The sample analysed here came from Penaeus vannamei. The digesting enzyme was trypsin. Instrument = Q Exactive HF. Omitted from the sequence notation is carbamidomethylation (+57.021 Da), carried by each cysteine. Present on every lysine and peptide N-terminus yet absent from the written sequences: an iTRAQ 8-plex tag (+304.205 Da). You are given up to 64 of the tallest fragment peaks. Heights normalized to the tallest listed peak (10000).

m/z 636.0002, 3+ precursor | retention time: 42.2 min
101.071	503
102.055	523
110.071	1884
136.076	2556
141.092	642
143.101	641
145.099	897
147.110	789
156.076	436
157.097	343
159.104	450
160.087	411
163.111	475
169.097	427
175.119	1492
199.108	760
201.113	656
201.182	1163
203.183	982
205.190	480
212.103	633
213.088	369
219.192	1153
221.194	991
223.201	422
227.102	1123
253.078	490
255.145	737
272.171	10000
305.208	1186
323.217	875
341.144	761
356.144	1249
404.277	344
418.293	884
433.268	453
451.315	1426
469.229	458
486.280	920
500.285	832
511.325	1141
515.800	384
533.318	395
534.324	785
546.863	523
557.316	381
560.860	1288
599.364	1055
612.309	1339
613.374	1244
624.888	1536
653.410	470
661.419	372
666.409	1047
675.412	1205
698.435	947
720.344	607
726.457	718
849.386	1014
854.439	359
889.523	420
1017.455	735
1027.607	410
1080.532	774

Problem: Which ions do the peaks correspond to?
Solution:
175.119  y_1
272.171  y_2
201.113  y_3 2+
500.285  y_4
613.374  y_5
726.457  y_6
889.523  y_7
433.268  b_1
720.344  b_4
849.386  b_5
255.145  y_2-NH3
101.071  Imm-Q
102.055  Imm-E
136.076  Imm-Y

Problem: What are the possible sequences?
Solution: QDGDEPAYILVEPR
Estimated probability: 0.99
Alternative assignments: none close

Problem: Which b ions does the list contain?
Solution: b1, b4 and b5.

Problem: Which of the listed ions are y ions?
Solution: y1, y2, y3, y4, y5, y6 and y7.

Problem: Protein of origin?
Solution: Putative sulfate transporter (C7M84_010388, A0A423T4G5), residues 525 to 538.